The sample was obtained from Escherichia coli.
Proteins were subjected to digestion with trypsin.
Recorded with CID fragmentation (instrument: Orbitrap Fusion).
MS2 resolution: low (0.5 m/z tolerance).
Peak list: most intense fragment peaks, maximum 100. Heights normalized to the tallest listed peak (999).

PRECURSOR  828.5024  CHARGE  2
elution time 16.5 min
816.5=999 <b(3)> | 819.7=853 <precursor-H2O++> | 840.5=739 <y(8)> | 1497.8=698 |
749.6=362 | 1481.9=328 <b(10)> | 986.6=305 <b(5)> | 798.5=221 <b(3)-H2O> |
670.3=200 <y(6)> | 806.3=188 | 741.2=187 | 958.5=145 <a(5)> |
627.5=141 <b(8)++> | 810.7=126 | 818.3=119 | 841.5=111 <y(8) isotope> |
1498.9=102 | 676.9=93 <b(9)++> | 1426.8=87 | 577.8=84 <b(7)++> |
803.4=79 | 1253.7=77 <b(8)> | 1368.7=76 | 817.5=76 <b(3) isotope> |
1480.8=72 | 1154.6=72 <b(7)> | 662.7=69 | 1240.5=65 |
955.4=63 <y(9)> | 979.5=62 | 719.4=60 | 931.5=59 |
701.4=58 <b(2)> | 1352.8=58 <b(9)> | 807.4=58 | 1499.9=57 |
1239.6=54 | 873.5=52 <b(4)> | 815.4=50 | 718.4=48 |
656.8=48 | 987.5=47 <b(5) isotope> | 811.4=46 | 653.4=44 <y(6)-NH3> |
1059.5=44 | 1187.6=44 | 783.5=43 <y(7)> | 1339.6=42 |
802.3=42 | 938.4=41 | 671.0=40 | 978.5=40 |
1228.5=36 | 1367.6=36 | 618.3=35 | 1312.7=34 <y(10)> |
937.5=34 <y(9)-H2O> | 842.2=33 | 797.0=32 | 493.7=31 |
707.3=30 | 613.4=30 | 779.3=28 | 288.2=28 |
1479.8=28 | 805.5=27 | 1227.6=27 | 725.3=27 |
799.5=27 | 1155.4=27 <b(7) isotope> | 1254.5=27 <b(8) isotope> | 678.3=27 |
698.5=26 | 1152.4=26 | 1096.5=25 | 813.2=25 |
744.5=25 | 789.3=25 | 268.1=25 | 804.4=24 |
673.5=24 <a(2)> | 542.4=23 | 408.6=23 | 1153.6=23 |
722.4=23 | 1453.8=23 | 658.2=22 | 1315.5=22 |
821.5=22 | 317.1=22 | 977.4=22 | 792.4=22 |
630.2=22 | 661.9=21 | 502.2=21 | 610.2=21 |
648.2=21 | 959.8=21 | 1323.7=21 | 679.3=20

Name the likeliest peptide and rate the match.
[+229.1629]-NK[+229.1629]DGIPAVVER
How sure: 0.99
Not ruled out: none close

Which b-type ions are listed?
b2, b3, b4, b5, b7, b8, b9 and b10.

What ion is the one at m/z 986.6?
m/z 986.6 corresponds to b(5), i.e. the first 5 residues (NKDGI), charge 1+.

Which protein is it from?
Large ribosomal subunit protein uL2 (rplB, P60424), residues 70 to 80.

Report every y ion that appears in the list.
y6, y7, y8, y9 and y10.